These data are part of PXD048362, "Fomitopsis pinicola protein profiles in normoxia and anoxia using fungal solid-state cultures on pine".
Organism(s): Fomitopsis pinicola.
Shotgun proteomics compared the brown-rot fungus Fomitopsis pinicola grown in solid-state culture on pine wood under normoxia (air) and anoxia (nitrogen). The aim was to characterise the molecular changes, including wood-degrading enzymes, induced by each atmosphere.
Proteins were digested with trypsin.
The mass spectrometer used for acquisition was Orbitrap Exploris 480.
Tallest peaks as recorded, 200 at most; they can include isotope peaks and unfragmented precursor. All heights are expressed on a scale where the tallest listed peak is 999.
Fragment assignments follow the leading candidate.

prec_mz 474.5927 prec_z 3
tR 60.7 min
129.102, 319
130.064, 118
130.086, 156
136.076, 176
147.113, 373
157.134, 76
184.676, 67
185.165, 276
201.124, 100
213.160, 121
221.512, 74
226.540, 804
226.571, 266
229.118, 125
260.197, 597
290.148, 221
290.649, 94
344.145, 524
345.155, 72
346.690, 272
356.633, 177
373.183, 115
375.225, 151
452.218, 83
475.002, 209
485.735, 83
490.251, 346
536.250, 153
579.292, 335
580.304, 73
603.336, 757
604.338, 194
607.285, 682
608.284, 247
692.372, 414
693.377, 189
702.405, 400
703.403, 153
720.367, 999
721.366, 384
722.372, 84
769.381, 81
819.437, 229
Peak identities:
y1 +K: 147.113
y2 +L: 260.197
y3 +D: 375.225
y4 +D: 490.251
y5 +L: 603.336
y6 +V: 702.405
b3 +TDR: 373.183
b4 +Y: 536.250
b5 +A: 607.285
b6 +L: 720.367
b7 +V: 819.437
y1-H2O: 129.102
y1-NH3: 130.086
a5: 579.292
a6: 692.372
internal-LV-CO: 185.165
internal-LD-CO: 201.124
internal-LV: 213.160
internal-LD: 229.118
internal-LDD: 344.145
imm(Y): 136.076
y5 iso1: 604.338
b5 iso1: 608.284
a6 iso1: 693.377
y6 iso1: 703.403
b6 iso1: 721.366
b6 iso2: 722.372
Proposed peptides:
1. TDRYALVLDDLK (confident)
Formula: C63H104N16O21
Monoisotopic mass: 1420.7562 Da
Matched intensity: 76%
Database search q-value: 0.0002
Source protein: Putative peroxiredoxin (FOMPIDRAFT_1169842, S8DNX1)